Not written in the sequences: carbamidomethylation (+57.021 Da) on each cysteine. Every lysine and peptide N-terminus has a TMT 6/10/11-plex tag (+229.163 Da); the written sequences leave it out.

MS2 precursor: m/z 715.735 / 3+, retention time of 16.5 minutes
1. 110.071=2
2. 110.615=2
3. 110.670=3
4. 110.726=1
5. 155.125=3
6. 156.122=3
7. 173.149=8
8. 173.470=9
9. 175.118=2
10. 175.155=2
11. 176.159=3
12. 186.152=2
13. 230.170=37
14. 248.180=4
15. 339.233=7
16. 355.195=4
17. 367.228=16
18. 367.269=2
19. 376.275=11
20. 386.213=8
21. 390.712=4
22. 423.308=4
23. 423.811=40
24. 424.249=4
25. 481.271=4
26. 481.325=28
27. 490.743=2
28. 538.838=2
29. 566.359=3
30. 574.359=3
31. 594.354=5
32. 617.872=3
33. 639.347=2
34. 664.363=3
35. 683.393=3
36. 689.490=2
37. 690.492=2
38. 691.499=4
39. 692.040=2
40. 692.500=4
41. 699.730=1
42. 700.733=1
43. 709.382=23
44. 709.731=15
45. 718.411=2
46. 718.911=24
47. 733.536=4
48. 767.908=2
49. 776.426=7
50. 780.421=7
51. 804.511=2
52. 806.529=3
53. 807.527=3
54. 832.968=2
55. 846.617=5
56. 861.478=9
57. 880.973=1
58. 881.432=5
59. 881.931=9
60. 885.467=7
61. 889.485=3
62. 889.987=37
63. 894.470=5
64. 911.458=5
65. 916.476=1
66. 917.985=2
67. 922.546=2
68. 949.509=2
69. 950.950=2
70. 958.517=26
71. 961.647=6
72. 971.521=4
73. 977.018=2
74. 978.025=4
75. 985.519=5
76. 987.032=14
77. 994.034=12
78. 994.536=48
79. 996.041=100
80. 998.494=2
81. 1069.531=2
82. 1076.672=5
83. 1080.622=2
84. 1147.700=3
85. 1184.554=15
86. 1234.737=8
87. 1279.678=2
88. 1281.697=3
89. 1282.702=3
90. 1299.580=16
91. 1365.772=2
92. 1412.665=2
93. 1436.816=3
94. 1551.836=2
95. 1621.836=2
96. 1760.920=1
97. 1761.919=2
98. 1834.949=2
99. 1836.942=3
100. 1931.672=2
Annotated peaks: 110.071 [imm H], 230.170 [cleaved tag], 339.233 [a1], 355.195 [b5++], 367.228 [b1], 367.269 [y2++], 376.275 [y1], 390.712 [b6++], 423.811 [y3++], 424.249 [b2], 481.271 [b3], 481.325 [y4++], 490.743 [b8-H2O++], 538.838 [y5++], 566.359 [a4], 574.359 [y6++], 594.354 [b4], 617.872 [y7++], 683.393 [y8++], 709.382 [b5], 709.731 [p-H2O+++], 718.911 [y9++], 733.536 [y2], 767.908 [y10-NH3++], 776.426 [y10++], 780.421 [b6], 832.968 [y11++], 846.617 [y3], 861.478 [y12++], 885.467 [b13++], 889.987 [y13++], 911.458 [b7], 961.647 [y4], 998.494 [b8], 1069.531 [b9], 1076.672 [y5], 1147.700 [y6], 1184.554 [b10], 1234.737 [y7], 1299.580 [b11], 1365.772 [y8], 1412.665 [b12], 1436.816 [y9], 1551.836 [y10]
Best candidate: HGGIDAMSADDLKK
Chance of being right: 0.99
Modifications: only the fixed ones | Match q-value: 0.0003 | Measured neutral mass: 2144.183 Da

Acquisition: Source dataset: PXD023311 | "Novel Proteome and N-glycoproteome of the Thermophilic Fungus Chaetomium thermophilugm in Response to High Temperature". The specimen is from Thermochaetoides thermophila. Recorded for this sample: strain: CGMCC 3.17990; material: mycelium; medium: CCM medium; time: 3 days growth; temperature: 30, 50 and 55 °C mixed in one TMT set; fraction: 17. The proteins were cleaved with trypsin. Fragmentation by HCD; spectra measured on Q Exactive Plus.